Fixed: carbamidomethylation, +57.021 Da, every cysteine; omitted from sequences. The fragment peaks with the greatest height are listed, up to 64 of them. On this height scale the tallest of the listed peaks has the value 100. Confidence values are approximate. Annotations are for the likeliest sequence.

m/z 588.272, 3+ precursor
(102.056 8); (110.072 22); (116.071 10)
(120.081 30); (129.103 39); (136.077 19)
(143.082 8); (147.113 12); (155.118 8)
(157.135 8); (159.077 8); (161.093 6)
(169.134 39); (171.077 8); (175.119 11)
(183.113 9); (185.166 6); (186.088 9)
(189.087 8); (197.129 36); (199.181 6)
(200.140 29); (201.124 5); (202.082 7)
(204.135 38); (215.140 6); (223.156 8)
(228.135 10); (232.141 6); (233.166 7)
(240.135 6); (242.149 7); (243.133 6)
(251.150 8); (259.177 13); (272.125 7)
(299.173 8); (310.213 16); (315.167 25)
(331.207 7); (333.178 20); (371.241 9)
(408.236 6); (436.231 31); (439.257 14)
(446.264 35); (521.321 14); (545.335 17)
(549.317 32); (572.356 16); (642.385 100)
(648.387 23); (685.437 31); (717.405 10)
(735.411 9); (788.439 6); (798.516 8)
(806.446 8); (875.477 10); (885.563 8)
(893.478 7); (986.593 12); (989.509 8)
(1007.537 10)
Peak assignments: y1 +K 147.11 | y2 +G 204.14 | y1-H2O 129.10 | a2 233.17 | imm(E) 102.06 | imm(F) 120.08
Rank 1: IFGTTKEWECFCGK
Assignment confidence: tentative, 60%
Observed mass: 1761.794 Da
Probable co-eluting peptide: GQIHIVSASNIPVLEGK/3 at m/z 588.00, with b2 186.09 | b3 299.17 | y3 333.18 | b4 436.23 | y4 446.26 | b5 549.32 | y6 642.39 | b6 648.39 | b7 735.41 | b8 806.45 | b9 893.48

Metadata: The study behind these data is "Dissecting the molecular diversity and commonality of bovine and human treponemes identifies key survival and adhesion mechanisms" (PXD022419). Experimental condition: material: cell pellet. Proteolytic enzyme: trypsin. MS/MS acquired on Q Exactive.